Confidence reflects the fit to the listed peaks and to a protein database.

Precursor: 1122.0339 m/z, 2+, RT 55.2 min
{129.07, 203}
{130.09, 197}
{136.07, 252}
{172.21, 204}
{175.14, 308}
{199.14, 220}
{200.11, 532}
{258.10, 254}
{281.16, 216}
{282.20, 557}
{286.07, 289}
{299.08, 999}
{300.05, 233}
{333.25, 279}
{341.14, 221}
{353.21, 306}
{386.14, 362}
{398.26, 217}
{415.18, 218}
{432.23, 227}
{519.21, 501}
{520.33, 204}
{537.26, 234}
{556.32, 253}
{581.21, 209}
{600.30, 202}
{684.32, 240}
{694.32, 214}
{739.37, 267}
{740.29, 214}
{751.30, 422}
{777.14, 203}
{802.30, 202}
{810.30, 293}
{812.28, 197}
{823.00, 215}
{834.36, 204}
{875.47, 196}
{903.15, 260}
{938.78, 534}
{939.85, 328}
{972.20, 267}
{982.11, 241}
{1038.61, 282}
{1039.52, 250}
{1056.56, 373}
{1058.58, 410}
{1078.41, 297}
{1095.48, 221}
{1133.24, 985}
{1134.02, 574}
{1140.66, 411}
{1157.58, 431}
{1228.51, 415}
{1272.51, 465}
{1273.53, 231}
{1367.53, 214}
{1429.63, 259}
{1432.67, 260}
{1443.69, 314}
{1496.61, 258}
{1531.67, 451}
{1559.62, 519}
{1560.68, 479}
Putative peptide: QAVVSAQSSLDAM(ox)EAGYSVGTR
Assignment confidence: 99%
Modifications: oxidation on M13; Elemental formula: C92H151N27O36S; Error: -0.1 ppm; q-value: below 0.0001; Residues whose order the peaks leave open: Q1-A2, S5-A6, S8-L10, D11-E14, G16-Y17, G20-T21
What each peak is: b3 (299.08); b3-NH3 (282.20); b2 (200.11); y15 (1559.62); y5 (519.21); y15 isotope (1560.68); y12 (1272.51); y11 or b12 (1157.58); y1 (175.14); y8 (810.30); y3 (333.25); y7 (739.37); y2-H2O (258.10); b6 (556.32); imm. Y (136.07); b7 (684.32); y12 isotope (1273.53); y4 (432.23); y4-NH3 (415.18); b4 (398.26); b3-H2O (281.16); y13-H2O (1367.53); y5 isotope (520.33); a2 (172.21)

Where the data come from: The proteins had been digested by trypsin. Acquisition: HCD on Orbitrap Fusion. Fragment masses are of low resolution, good to about 0.5 m/z.